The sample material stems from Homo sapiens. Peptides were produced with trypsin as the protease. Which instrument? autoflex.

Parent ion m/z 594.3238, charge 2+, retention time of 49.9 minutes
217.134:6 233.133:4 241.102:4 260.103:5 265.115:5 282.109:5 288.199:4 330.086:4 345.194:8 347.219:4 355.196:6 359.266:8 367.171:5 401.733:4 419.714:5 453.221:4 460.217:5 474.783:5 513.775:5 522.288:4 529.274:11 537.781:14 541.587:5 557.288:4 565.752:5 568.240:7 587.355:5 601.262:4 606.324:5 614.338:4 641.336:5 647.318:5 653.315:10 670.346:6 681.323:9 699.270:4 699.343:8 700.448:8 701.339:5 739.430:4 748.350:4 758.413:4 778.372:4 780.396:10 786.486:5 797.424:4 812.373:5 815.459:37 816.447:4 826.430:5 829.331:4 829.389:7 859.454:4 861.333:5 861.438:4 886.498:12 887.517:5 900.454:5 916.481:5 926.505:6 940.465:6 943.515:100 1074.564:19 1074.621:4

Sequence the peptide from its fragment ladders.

With a charge of 2+, the precursor at m/z 594.3238 amounts to 1186.633 Da as a neutral molecule.

Starting from water plus a proton (19.018), the y series reads from the C-terminus:
y? 359.266: +340.248 = a stretch that the mass alone does not identify
y? 587.355: +228.089 = a gap that may be M + P, or N + N (this step gives no order)
y? 700.448: +113.093 = L/I
y? 815.459: +115.011 = D
y? 886.498: +71.039 = A
y? 943.515: +57.017 = G
y? 1074.564: +131.049 = M
End of the y ladder to MH+: 113.08 = L/I

Result: LMGADL<228.089><340.248>, incomplete where a mass is shown. L is written for L/I.

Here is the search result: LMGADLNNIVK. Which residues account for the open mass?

- NN: calculated 228.086, observed 228.089
- IVK: calculated 340.247, observed 340.248
The whole peptide comes to 1186.638 Da, against 1186.633 measured.

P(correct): 0.99
Peak assignments:
217.134 → a2+
359.266 → y3+
529.274 → y10-NH3++
537.781 → y10++
587.355 → y5+
700.448 → y6+
812.373 → b8-NH3+
815.459 → y7+
829.389 → b8+
886.498 → y8+
926.505 → y9-NH3+
943.515 → y9+
1074.564 → y10+